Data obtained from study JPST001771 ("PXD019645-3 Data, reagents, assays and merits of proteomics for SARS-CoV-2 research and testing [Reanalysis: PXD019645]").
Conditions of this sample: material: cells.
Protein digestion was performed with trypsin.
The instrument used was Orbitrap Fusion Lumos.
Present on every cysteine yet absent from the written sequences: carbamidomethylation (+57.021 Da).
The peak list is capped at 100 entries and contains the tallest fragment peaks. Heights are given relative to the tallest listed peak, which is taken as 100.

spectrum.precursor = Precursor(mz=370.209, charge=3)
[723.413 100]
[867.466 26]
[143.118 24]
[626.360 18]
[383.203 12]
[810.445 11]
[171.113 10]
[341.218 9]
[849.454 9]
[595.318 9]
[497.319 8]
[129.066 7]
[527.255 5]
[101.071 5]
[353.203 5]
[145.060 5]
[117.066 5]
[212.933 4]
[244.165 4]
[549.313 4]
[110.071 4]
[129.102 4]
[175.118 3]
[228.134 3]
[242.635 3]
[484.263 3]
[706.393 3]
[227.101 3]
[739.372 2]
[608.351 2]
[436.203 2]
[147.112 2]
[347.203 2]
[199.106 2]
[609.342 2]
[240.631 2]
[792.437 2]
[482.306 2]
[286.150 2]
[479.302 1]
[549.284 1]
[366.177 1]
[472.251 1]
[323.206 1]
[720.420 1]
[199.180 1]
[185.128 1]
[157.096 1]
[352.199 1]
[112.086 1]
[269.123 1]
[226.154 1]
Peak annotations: 147.112 -> y1 +K, 244.165 -> y2 +P, 341.218 -> y3 +P, 171.113 -> y3 2+, 497.319 -> y4 +R, 626.360 -> y5 +E, 723.413 -> y6 +P, 810.445 -> y7 +S, 867.466 -> y8 +G, 129.066 -> b2 +AG, 129.102 -> y1-H2O, 226.154 -> y2-H2O, 323.206 -> y3-H2O, 608.351 -> y5-H2O, 706.393 -> y6-NH3, 353.203 -> y6-H2O 2+, 792.437 -> y7-H2O, 849.454 -> y8-H2O, 101.071 -> a2, 117.066 -> internal GS-CO, 145.060 -> internal GS, 199.106 -> internal PE-CO, 227.101 -> internal PE, 228.134 -> internal GLG, 286.150 -> internal ER, 383.203 -> internal PER, 112.086 -> imm(R-NH3)
Best match: AGLGSPERPPK [0.99]
Modified residues: none | Calculated monoisotopic mass: 1107.6037 Da | Intensity explained: 75% | Bonds covered: 9 of 10 | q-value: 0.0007 | Order taken from the database: A1-G2